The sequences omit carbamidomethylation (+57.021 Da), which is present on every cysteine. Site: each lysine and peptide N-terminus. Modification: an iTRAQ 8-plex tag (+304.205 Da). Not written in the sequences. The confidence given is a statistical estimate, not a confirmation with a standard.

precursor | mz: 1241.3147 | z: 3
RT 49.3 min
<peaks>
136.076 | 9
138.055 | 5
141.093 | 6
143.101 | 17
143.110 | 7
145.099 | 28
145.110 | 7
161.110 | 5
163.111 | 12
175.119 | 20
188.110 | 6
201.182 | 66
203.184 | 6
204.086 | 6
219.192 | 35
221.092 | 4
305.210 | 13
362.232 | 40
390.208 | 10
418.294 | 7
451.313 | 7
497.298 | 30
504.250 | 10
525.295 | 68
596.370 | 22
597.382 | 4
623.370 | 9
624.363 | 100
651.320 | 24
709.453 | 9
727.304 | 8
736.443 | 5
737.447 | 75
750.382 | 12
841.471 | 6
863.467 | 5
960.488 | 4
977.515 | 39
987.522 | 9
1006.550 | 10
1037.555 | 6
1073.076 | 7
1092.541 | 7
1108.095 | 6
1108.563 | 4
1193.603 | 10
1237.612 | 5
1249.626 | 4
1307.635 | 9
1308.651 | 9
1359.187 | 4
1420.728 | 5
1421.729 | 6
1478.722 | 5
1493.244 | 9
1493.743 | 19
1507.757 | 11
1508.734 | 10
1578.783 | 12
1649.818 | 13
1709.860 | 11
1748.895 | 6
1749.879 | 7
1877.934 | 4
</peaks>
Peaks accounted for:
m/z 624.36: b3
m/z 737.45: b4
m/z 525.30: b2
m/z 362.23: b1
m/z 977.52: y8
m/z 497.30: a2
m/z 651.32: y5
m/z 596.37: a3
m/z 175.12: y1
m/z 1493.74: y24^2+ M+1
m/z 1649.82: y15
m/z 305.21: intact tag
m/z 750.38: y6
m/z 1578.78: y14
m/z 1507.76: y13
m/z 504.25: y4
m/z 1193.60: y10
m/z 390.21: y3
m/z 1006.55: b7
m/z 709.45: a4
m/z 987.52: b12^2+
m/z 136.08: immonium Y
m/z 1307.64: y11
m/z 1493.24: y24^2+
m/z 1092.54: y9
m/z 1748.90: y16
m/z 841.47: b10^2+
m/z 1421.73: b21-NH3^2+
m/z 1108.10: b15^2+
m/z 1420.73: y12
m/z 863.47: y7
m/z 1249.63: b9
m/z 1877.93: y17
m/z 960.49: y8-NH3
Peptide: GYVIPGDENKYEVAASLNTDNLVFNSQR [very strong]
Calculated mass: 3720.9209 Da | Intensity explained: 66% | Bond coverage: 23 of 27 | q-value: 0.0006 | Taxon: Penaeus vannamei | Order not fixed by the main ion series: P5-D7, E8-N9, S26-Q27

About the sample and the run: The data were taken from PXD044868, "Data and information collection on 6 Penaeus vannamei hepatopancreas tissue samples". Origin (species): Penaeus vannamei. Recorded for this sample: material: hepatopancreas; treatment: white spot syndrome virus infection; time: 12 h post infection. Digestion enzyme: trypsin. The measurements were made on Q Exactive HF.